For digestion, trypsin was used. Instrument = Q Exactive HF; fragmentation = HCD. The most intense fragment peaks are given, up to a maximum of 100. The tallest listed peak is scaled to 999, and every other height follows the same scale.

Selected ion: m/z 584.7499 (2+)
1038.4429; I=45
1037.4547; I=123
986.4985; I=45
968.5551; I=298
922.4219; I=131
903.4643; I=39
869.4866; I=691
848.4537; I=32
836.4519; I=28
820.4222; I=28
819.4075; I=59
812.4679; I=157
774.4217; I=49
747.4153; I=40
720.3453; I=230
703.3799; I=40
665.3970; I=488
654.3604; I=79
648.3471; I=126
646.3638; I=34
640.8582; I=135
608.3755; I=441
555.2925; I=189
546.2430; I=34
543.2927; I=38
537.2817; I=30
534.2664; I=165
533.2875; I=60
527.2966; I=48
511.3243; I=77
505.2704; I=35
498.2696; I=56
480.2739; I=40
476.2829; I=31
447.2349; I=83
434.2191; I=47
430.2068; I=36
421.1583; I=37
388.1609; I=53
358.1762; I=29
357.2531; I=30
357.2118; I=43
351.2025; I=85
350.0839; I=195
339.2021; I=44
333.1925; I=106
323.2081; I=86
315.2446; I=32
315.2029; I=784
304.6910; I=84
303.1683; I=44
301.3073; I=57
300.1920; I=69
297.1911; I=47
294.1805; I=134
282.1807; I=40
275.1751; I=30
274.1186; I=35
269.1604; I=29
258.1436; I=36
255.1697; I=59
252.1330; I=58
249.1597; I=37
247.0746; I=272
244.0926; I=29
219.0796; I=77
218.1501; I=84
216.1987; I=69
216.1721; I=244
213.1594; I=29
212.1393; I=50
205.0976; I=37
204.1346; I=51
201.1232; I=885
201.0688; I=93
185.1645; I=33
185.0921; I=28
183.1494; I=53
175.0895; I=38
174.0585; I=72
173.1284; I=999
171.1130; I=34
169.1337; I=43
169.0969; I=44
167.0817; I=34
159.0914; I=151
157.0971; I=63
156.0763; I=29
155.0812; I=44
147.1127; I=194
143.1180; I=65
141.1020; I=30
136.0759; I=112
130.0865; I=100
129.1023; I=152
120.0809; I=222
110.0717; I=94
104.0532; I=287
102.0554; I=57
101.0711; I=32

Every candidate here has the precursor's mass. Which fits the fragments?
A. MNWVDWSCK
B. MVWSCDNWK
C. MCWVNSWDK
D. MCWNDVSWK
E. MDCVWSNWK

Best fit: E
Matches (b and y ions) = 2 for A, 4 for B, 2 for C, 3 for D and 10 for E.

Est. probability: 99%
Assignments:
y1: 147.1127
y2: 333.1925
y3: 447.2349
y4: 534.2664
y5: 720.3453
y6: 819.4075
y7: 922.4219
y8: 1037.4547
b2: 247.0746
b3: 350.0839
y1-H2O: 129.1023
y1-NH3: 130.0865
y3-NH3: 430.2068
a2: 219.0796
Imm-M: 104.0532
Imm-W: 159.0914
Likely also present: SLVGFGPPVPAK (2+, m/z 584.84): b2 201.1232, y2 218.1501, b3 300.1920, y3 315.2029, b4 357.2118, y5 511.3243, y6 608.3755, y7 665.3970, y8 812.4679, y9 869.4866, y10 968.5551